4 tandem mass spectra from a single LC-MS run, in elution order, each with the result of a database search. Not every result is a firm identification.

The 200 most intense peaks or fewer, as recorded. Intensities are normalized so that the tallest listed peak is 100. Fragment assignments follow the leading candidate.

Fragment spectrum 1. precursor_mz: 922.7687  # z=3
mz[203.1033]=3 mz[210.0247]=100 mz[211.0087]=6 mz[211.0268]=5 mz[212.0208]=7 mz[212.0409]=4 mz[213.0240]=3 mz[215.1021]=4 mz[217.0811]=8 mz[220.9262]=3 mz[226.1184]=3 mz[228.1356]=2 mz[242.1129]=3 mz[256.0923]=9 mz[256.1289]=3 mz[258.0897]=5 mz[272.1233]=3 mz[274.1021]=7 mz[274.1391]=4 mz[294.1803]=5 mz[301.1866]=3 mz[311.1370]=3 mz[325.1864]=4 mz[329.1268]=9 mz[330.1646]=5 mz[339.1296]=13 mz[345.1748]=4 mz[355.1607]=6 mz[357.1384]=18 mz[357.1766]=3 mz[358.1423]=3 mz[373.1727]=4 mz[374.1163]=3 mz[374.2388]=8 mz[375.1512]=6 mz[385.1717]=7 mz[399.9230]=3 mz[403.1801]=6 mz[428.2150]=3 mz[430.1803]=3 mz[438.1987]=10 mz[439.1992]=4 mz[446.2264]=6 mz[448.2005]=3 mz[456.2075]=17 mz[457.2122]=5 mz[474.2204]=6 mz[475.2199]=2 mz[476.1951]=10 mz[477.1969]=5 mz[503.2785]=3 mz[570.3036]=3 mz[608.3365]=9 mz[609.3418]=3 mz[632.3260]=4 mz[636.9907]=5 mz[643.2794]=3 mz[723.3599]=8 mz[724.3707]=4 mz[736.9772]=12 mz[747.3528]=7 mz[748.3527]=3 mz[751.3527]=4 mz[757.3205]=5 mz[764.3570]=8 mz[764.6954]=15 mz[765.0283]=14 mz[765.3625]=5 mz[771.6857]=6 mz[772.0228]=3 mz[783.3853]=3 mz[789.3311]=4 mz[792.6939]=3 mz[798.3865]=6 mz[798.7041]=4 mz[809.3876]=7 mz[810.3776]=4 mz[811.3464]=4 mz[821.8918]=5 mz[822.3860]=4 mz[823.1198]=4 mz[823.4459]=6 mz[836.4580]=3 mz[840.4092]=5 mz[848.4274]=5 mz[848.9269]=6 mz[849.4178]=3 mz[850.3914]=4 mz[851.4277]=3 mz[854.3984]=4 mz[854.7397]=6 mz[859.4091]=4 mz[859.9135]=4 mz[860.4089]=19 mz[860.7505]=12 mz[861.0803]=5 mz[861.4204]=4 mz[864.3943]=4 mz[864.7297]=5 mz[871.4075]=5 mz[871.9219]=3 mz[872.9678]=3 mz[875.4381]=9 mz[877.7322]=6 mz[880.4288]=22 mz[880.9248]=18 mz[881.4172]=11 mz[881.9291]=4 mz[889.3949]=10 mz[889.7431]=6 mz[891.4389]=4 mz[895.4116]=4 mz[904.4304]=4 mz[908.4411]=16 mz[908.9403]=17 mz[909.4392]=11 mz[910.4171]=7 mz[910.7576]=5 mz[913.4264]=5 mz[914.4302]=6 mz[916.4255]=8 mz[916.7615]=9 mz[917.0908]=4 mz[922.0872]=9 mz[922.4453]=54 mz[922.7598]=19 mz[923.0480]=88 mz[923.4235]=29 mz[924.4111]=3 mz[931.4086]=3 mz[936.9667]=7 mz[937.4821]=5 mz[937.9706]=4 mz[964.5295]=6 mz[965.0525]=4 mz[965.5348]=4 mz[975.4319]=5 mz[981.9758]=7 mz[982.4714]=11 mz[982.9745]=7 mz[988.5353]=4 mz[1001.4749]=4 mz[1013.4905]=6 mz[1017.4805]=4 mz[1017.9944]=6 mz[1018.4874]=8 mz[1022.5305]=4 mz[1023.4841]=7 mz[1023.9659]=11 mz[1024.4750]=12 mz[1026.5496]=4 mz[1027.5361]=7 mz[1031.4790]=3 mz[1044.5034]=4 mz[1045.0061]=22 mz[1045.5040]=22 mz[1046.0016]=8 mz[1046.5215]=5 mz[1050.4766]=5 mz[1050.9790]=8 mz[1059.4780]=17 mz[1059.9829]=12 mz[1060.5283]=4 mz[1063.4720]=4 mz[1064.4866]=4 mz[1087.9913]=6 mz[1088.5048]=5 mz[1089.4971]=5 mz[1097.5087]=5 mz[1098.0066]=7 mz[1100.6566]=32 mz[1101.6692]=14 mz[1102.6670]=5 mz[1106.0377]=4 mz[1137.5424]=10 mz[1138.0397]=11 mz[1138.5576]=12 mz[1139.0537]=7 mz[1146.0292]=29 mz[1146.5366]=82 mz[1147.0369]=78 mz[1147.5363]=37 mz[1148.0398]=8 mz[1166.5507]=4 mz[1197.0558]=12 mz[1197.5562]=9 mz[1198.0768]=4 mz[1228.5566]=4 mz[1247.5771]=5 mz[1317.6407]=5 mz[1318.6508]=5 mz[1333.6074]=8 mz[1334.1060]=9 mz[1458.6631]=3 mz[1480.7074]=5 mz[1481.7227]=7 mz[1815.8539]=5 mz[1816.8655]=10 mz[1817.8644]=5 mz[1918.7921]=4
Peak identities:
374.24 y4
503.28 y5
632.33 y6
747.35 y7
875.44 y8
988.54 y9
1317.64 y12
1480.71 y13
809.39 y14²⁺
1815.85 y16
908.44 y16²⁺
981.98 y17²⁺
1017.48 y18²⁺
1097.51 y19²⁺
1146.03 y20²⁺
215.10 b2
272.12 b3
373.17 b4
474.22 b5
228.14 y3-H2O
1137.54 y20-NH3²⁺
355.16 b4-H2O
456.21 b5-H2O
931.41 b9-H2O
345.17 a4
446.23 a5
916.43 precursor-NH3³⁺
457.21 b5-H2O isotope
475.22 b5 isotope
748.35 y7 isotope
908.94 y16²⁺ isotope
909.44 y16²⁺ 2nd isotope
916.76 precursor-NH3³⁺ isotope
917.09 precursor-NH3³⁺ 2nd isotope
982.47 y17²⁺ isotope
982.97 y17²⁺ 2nd isotope
1098.01 y19²⁺ isotope
1138.04 y20-NH3²⁺ isotope
1146.54 y20²⁺ isotope
1147.04 y20²⁺ 2nd isotope
1147.54 y20²⁺ 3rd isotope
1318.65 y12 isotope
1481.72 y13 isotope
1816.87 y16 isotope
1817.86 y16 2nd isotope
Interpretation: VN[Deamidated]GTTPC[Carbamidomethyl]AFPTHYEEALKDEEKAGV at M+2 0.90
Molecular formula: C120H182N30O43S
Taxon: Homo sapiens
Precursor neutral mass: 2765.284 Da (M+2 peak)

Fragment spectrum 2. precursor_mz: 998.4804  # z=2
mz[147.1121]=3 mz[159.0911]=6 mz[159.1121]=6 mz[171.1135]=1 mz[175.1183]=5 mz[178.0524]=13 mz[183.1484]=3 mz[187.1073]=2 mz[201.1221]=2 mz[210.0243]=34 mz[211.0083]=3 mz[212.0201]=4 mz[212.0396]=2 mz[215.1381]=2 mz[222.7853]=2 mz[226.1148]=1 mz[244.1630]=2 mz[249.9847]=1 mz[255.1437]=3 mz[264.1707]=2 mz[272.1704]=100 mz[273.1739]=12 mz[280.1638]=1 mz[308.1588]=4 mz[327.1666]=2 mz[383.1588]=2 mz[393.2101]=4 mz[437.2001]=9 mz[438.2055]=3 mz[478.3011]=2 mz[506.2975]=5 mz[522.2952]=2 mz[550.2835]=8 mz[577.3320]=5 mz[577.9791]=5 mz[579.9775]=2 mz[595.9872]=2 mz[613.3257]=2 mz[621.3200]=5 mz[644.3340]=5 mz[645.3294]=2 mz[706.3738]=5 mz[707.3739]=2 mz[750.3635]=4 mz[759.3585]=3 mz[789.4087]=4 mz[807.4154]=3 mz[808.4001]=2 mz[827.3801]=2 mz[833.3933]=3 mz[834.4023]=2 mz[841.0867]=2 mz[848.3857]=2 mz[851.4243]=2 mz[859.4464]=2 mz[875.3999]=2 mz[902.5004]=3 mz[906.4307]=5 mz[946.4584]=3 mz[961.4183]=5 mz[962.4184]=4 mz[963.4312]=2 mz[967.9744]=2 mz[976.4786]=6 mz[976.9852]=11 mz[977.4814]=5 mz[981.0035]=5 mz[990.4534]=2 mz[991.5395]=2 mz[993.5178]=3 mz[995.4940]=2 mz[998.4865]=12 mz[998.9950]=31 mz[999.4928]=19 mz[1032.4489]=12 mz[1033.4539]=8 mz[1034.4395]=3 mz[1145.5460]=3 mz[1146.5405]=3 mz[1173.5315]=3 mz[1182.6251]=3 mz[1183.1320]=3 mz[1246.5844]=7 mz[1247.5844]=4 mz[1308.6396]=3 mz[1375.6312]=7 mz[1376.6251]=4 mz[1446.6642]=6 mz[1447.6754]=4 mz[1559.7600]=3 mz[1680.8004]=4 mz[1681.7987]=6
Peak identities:
175.12 y1
272.17 y2
644.33 y5
759.36 y6
961.42 y8
1146.54 y10
255.14 y2-NH3
273.17 y2 isotope
962.42 y8 isotope
Interpretation: KSSSISEEKGDSDDEKPR at M+2 0.80
Precursor neutral mass: 1994.946 Da (M+2 peak)

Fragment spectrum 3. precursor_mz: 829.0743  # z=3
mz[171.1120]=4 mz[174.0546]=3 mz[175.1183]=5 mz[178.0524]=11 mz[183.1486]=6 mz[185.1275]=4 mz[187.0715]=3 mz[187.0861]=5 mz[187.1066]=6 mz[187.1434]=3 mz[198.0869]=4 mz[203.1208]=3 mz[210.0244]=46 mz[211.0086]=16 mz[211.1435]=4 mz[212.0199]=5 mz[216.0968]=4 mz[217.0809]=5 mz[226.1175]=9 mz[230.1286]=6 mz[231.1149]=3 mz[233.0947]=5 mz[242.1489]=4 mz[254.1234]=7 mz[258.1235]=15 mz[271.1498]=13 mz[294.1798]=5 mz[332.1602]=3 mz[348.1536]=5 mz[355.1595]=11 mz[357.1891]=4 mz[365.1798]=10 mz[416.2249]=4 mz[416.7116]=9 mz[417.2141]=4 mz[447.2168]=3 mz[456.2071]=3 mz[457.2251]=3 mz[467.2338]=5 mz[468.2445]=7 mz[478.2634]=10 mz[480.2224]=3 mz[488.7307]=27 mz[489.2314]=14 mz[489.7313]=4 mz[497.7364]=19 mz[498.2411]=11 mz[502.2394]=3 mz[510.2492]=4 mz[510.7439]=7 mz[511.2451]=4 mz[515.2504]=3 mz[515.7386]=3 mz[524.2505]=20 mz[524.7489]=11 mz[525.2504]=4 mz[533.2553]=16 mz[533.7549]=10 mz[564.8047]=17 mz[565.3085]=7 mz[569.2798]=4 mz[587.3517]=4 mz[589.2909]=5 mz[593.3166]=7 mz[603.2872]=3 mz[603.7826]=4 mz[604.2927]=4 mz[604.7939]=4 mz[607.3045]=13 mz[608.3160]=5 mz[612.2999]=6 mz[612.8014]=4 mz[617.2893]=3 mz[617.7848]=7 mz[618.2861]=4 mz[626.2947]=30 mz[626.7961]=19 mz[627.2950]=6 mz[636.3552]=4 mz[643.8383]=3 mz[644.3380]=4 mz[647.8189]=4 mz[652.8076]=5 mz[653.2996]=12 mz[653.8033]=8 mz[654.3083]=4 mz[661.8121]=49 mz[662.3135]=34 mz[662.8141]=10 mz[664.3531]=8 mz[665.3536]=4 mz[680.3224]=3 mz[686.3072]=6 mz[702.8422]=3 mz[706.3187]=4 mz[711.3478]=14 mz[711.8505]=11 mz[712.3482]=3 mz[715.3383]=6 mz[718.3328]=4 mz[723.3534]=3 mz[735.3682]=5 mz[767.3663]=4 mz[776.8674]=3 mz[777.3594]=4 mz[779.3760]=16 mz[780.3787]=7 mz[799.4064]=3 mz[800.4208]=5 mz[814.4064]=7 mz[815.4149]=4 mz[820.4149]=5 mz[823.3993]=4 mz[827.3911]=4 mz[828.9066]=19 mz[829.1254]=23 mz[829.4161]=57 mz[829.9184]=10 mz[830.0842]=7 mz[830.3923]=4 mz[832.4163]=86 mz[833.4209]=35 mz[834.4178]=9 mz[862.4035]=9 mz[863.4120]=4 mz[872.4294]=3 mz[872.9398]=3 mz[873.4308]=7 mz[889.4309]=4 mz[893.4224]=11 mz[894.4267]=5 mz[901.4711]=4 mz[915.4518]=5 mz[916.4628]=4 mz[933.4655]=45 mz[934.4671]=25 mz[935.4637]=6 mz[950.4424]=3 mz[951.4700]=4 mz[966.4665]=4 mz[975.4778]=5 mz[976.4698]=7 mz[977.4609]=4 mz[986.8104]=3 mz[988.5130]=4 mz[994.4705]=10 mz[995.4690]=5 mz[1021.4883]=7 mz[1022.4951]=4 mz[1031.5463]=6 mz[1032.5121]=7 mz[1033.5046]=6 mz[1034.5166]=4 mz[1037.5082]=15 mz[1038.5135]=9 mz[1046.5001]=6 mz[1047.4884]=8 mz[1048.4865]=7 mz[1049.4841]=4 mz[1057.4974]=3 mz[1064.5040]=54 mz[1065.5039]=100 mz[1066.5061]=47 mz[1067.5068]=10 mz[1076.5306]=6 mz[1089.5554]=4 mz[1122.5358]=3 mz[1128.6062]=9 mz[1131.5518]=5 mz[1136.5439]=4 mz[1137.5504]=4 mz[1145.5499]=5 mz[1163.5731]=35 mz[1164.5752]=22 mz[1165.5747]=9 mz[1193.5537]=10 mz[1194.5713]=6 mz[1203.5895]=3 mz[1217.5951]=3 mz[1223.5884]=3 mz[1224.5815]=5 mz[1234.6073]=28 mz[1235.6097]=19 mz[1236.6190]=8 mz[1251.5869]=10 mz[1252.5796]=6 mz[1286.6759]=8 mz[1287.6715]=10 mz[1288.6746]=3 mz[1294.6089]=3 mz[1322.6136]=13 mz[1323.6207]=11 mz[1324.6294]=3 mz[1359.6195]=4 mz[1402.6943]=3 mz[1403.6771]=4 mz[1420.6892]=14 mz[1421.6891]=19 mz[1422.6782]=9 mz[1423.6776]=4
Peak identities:
365.18 y2
478.26 y3
607.30 y4
735.37 y5
832.42 y6
416.71 y6²⁺
933.47 y7
467.23 y7²⁺
1064.50 y8
1163.57 y9
1234.61 y10
1420.69 y11
271.15 b2
593.32 b6
664.35 b7
779.38 b8
893.42 b9
447.22 b9²⁺
994.47 b10
497.74 b10²⁺
1065.50 b11
533.26 b11²⁺
1251.59 b12
626.29 b12²⁺
1322.61 b13
661.81 b13²⁺
1421.69 b14
711.35 b14²⁺
776.87 b15²⁺
827.39 b16²⁺
348.15 y2-NH3
589.29 y4-H2O
718.33 y5-NH3
814.41 y6-H2O
915.45 y7-H2O
1046.50 y8-H2O
1217.60 y10-NH3
254.12 b2-NH3
488.73 b10-H2O²⁺
1047.49 b11-H2O
524.25 b11-H2O²⁺
617.29 b12-H2O²⁺
617.78 b12-NH3²⁺
652.81 b13-H2O²⁺
653.30 b13-NH3²⁺
1403.68 b14-H2O
636.36 a7
966.47 a10
1037.51 a11
1223.59 a12
823.40 precursor-NH3³⁺
171.11 internal AV
187.07 internal AD
198.09 internal NT-H2O
203.12 internal VM-CO
216.10 internal NT
226.12 internal PQ
230.13 internal AW-CO
231.11 internal VM
233.09 internal MT
258.12 internal AW
332.16 internal LW[Dioxidation]
355.16 internal PQE
357.19 internal WAV
456.21 internal TPQE
468.24 internal PQEL
686.31 internal PQELW[Dioxidation]
417.21 y6²⁺ isotope
489.23 b10-H2O²⁺ isotope
489.73 b10-H2O²⁺ 2nd isotope
498.24 b10²⁺ isotope
524.75 b11-H2O²⁺ isotope
525.25 b11-H2O²⁺ 2nd isotope
533.75 b11²⁺ isotope
618.29 b12-NH3²⁺ isotope
626.80 b12²⁺ isotope
627.30 b12²⁺ 2nd isotope
653.80 b13-NH3²⁺ isotope
654.31 b13-NH3²⁺ 2nd isotope
662.31 b13²⁺ isotope
662.81 b13²⁺ 2nd isotope
665.35 b7 isotope
711.85 b14²⁺ isotope
712.35 b14²⁺ 2nd isotope
780.38 b8 isotope
815.41 y6-H2O isotope
833.42 y6 isotope
834.42 y6 2nd isotope
894.43 b9 isotope
916.46 y7-H2O isotope
934.47 y7 isotope
935.46 y7 2nd isotope
995.47 b10 isotope
1038.51 a11 isotope
1048.49 b11-H2O isotope
1049.48 b11-H2O 2nd isotope
1066.51 b11 isotope
1067.51 b11 2nd isotope
1164.58 y9 isotope
1165.57 y9 2nd isotope
1235.61 y10 isotope
1236.62 y10 2nd isotope
1252.58 b12 isotope
1323.62 b13 isotope
1324.63 b13 2nd isotope
Interpretation: NRPPGAADNTAWAVMTPQELW[Dioxidation]K 0.90
Molecular formula: C109H165N31O34S
Precursor neutral mass: 2484.201 Da

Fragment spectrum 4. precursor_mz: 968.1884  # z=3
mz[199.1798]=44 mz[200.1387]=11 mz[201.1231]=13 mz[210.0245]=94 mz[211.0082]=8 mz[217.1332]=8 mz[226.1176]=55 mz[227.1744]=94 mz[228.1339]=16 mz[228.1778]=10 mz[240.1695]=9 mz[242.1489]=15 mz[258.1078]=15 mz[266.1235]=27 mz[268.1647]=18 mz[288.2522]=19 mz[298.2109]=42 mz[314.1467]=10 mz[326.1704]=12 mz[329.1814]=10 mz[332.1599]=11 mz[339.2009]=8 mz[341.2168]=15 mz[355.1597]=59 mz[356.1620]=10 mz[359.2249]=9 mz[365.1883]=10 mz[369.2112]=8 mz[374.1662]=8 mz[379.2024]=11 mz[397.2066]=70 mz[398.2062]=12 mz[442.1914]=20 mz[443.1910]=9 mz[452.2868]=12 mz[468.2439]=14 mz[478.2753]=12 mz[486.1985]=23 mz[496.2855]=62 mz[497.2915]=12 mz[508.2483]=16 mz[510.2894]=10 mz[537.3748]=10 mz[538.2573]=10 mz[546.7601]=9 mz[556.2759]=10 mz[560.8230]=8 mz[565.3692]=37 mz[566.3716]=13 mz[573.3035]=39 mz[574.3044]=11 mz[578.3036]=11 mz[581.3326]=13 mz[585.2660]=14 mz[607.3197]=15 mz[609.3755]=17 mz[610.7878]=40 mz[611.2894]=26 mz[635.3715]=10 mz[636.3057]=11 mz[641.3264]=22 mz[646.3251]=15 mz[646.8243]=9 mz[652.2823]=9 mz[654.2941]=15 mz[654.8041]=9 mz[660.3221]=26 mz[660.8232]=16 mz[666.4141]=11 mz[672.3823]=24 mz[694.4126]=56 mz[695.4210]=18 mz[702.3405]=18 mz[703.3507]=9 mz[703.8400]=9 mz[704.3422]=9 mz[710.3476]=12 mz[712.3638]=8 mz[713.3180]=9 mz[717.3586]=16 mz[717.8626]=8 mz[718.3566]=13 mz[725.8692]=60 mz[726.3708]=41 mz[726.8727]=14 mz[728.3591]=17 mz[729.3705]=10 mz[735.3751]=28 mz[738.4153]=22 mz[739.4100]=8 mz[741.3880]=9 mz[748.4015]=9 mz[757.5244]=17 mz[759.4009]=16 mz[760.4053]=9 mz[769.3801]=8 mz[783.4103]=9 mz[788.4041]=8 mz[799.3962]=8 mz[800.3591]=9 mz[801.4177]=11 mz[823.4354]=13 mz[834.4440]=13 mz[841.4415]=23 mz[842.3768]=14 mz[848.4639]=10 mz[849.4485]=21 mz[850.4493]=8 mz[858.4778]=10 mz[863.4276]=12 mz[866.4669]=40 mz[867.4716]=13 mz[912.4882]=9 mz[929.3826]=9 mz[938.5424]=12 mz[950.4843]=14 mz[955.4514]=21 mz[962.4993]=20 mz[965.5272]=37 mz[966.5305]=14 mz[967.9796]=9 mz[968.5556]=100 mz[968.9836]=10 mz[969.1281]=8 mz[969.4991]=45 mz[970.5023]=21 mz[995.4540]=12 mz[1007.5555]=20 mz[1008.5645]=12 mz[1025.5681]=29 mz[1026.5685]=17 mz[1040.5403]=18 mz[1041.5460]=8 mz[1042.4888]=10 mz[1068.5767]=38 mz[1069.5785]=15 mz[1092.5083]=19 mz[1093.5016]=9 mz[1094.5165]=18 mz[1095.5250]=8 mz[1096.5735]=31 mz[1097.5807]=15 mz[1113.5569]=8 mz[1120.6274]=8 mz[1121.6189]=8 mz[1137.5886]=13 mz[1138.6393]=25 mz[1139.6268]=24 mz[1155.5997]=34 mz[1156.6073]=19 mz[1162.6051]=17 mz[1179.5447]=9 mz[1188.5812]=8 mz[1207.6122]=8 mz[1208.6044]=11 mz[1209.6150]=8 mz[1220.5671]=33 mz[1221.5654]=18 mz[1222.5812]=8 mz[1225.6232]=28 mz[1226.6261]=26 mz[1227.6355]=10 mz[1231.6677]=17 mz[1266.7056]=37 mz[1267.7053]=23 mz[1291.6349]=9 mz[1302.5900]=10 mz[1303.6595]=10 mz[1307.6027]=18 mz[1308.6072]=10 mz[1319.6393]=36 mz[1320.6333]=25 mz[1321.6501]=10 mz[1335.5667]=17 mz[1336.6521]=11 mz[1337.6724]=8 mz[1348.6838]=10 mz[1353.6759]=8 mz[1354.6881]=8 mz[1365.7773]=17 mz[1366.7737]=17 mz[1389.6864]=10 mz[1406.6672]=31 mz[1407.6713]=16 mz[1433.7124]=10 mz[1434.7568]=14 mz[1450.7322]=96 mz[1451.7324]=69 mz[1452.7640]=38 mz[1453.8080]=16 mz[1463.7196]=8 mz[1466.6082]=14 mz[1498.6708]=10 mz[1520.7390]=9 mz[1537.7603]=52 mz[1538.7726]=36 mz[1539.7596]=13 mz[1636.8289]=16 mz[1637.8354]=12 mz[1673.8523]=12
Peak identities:
359.22 y3
496.29 y4
609.38 y5
738.42 y6
866.47 y7
965.53 y8
1096.57 y9
1225.62 y10
1353.68 y11
1450.73 y12
725.87 y12²⁺
1537.76 y13
769.38 y13²⁺
1636.83 y14
227.17 b2
298.21 b3
452.29 b5
565.37 b6
694.41 b7
938.54 b9
1025.57 b10
1138.64 b11
1266.71 b12
1365.78 b13
341.22 y3-H2O
478.28 y4-H2O
848.46 y7-H2O
849.45 y7-NH3
1207.61 y10-H2O
1208.60 y10-NH3
1336.65 y11-NH3
1433.71 y12-NH3
717.36 y12-NH3²⁺
1520.74 y13-NH3
1007.56 b10-H2O
1120.63 b11-H2O
199.18 a2
537.37 a6
666.41 a7
962.50 precursor-NH3³⁺
226.12 internal APG
268.16 internal PGI
314.15 internal PFS-H2O
329.18 internal SLQ
332.16 internal PFS
339.20 internal LAPG
355.16 internal PQE
397.21 internal PGIE
442.19 internal SPQE
486.20 internal PQEM
508.25 internal QEIH
573.30 internal PFSLQ
585.27 internal PQEMV
641.33 internal PGIEPF
228.18 b2 isotope
356.16 internal PQE isotope
398.21 internal PGIE isotope
443.19 internal SPQE isotope
497.29 y4 isotope
566.37 b6 isotope
574.30 internal PFSLQ isotope
695.42 b7 isotope
717.86 y12-NH3²⁺ isotope
726.37 y12²⁺ isotope
726.87 y12²⁺ 2nd isotope
850.45 y7-NH3 isotope
867.47 y7 isotope
966.53 y8 isotope
1008.56 b10-H2O isotope
1026.57 b10 isotope
1097.58 y9 isotope
1209.62 y10-NH3 isotope
1226.63 y10 isotope
1227.64 y10 2nd isotope
1267.71 b12 isotope
1354.69 y11 isotope
1366.77 b13 isotope
1451.73 y12 isotope
1538.77 y13 isotope
1637.84 y14 isotope
Interpretation: ILAPGIEPFSLQVSPQEMVQEIHQVL 0.99
Molecular formula: C132H212N32O39S
Precursor neutral mass: 2901.543 Da

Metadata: The study covers Homo sapiens and Mus musculus. The digesting enzyme was trypsin. For these measurements the instrument was Q Exactive.